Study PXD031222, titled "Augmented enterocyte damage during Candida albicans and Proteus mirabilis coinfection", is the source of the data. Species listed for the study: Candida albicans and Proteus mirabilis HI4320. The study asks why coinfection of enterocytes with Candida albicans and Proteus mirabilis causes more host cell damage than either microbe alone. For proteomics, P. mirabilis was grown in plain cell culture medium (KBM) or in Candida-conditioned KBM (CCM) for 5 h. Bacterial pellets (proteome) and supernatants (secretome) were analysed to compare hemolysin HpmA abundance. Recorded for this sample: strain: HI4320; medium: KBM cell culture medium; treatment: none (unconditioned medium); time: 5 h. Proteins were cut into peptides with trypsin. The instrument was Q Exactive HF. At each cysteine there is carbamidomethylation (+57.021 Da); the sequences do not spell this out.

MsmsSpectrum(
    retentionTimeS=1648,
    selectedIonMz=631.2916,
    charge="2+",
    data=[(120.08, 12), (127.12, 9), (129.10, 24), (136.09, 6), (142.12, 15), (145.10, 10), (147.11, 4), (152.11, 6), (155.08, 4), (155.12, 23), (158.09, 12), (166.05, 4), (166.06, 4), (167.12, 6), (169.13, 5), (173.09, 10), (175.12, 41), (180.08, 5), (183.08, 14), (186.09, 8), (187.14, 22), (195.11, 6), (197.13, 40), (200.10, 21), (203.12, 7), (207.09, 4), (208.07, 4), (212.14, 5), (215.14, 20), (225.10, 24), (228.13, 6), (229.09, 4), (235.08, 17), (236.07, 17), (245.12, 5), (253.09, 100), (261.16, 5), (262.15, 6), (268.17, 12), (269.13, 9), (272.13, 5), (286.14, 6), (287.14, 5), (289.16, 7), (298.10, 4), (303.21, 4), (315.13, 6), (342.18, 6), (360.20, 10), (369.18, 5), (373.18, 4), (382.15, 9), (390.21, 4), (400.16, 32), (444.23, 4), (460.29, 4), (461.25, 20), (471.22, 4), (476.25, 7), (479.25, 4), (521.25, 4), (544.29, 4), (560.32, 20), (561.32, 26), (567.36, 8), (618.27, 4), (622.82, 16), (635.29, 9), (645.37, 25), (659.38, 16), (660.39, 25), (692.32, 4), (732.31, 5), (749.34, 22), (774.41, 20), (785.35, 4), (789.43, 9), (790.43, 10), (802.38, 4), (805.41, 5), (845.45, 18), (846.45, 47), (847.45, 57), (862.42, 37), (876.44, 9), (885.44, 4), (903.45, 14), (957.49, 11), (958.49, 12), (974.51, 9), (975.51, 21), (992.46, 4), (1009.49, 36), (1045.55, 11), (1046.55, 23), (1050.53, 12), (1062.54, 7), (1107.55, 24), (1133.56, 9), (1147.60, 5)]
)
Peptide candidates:
- DHFLNNMSQR, 99%
Elemental formula: C52H80N18O17S
Error: +1.3 ppm
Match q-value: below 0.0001
Protein match: Flagellar motor switch protein FliG (fliG, B4EYL6)
Stretches of unproven order: D1-H2, S8-Q9
Fragment matches: 120.08 F immonium; 158.09 y(1)-NH3; 175.12 y(1); 225.10 a(2); 235.08 b(2)-H2O; 253.09 b(2); 373.18 y(3)-NH3; 382.15 b(3)-H2O; 390.21 y(3); 400.16 b(3); 521.25 y(4); 618.27 y(5)-NH3; 635.29 y(5); 732.31 y(6)-NH3; 749.34 y(6); 862.42 y(7); 992.46 y(8)-NH3; 1009.49 y(8)
Probably co-isolated: LTAQGEVVTAGGR/2 at m/z 629.84, with 215.14 b(2); 289.16 y(3); 360.20 y(4); 461.25 y(5); 560.32 y(6); 659.38 y(7); 845.45 y(9)